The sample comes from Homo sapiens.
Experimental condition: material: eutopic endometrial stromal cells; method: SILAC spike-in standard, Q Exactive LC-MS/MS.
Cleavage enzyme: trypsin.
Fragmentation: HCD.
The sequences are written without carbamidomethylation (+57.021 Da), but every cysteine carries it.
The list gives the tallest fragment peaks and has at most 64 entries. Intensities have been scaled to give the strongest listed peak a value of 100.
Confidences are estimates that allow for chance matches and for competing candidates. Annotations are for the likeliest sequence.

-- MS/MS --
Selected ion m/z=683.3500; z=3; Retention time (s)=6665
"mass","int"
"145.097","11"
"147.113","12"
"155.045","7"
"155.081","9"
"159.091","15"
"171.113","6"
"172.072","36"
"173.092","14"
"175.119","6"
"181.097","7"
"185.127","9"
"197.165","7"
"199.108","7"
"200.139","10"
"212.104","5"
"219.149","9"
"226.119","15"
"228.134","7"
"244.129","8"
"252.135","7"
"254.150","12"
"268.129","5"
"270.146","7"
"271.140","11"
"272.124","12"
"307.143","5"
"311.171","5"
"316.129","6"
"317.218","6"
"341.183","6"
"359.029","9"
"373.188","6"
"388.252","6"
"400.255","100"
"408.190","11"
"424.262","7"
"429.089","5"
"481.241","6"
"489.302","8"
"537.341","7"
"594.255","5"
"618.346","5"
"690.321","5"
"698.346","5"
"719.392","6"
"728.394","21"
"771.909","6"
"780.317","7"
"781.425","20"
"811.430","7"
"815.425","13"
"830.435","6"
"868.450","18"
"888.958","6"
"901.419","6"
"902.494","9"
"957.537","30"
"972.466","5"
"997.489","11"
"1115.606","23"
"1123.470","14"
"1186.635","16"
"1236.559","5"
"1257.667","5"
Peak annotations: y1 +K 147.113; y3 +GL 317.218; y4 +A 388.252; y5 +T 489.302; y6 +E 618.346; y9 +PNK 957.537; y11 +GT 1115.606; y12 +A 1186.635; y13 +A 1257.667; y15(2+) +PT 728.394; y16(2+) +S 771.909; y17(2+) +S 815.425; y18(2+) +F 888.958; b2 +GN 172.072; b3 +V 271.140; y15-H2O(2+) 719.392; b2-NH3 155.045; internal-TAA-H2O 226.119; internal-TAA 244.129; internal-PTA-H2O 252.135; internal-PTA 270.146; internal-SSP 272.124; internal-PTAA 341.183
Putative IDs:
  GNVFSSPTAAGTPNKETAGLK picked at isotope +1	fairly high
  GN(deam)VFSSPTAAGTPNKETAGLK	very low
Modifications: none
Elemental formula: C88H143N25O31
Calculated monoisotopic mass: 2046.0382 Da
Taxon: Homo sapiens